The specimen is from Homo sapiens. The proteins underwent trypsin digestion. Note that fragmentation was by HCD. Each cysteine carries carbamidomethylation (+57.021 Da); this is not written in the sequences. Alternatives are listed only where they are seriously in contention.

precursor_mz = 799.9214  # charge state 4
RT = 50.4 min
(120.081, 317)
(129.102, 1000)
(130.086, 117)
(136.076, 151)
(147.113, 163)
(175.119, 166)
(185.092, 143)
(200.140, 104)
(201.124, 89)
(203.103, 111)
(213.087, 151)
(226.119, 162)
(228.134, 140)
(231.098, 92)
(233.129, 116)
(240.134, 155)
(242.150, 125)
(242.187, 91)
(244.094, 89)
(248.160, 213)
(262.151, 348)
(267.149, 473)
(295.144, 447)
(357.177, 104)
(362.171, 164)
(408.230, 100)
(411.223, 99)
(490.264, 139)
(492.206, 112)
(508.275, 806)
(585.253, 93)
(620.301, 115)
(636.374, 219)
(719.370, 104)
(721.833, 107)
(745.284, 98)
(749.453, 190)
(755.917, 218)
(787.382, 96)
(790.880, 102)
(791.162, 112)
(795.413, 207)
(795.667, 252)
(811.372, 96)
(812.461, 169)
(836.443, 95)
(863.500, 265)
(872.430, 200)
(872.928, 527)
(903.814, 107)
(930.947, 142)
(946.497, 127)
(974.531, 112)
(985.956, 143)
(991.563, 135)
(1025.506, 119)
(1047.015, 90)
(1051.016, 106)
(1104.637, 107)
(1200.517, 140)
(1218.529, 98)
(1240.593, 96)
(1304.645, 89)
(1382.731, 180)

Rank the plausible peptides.
* ETEKDCLNLDKNLIKYDLQNLKPYTK	99%

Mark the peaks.
129.102 is y_1-H2O; 508.275 is y_4; 863.500 is y_7; 795.667 is precursor-NH3^4; 636.374 is y_5; 755.917 is y_12^2; 248.160 is y_2; 795.413 is precursor-H2O^4; 749.453 is y_6; 1382.731 is y_11; 812.461 is y_13^2; 362.171 is int(PYT); 147.113 is y_1; 136.076 is immonium Y; 213.087 is b_2-H2O; 228.134 is int(LN); 1200.517 is b_10-H2O; 490.264 is y_4-H2O; 991.563 is y_8; 242.150 is int(LQ); 130.086 is y_1-NH3; 974.531 is y_8-NH3; 203.103 is a_2; 721.833 is b_12-H2O^2; 1104.637 is y_9; 903.814 is y_22^3; 200.140 is int(LN-CO); 357.177 is int(DLQ); 411.223 is y_3; 745.284 is b_6-H2O; 1218.529 is b_10; 787.382 is b_13^2; 585.253 is b_5-H2O; 231.098 is b_2; 242.187 is int(IK); 1047.015 is b_17^2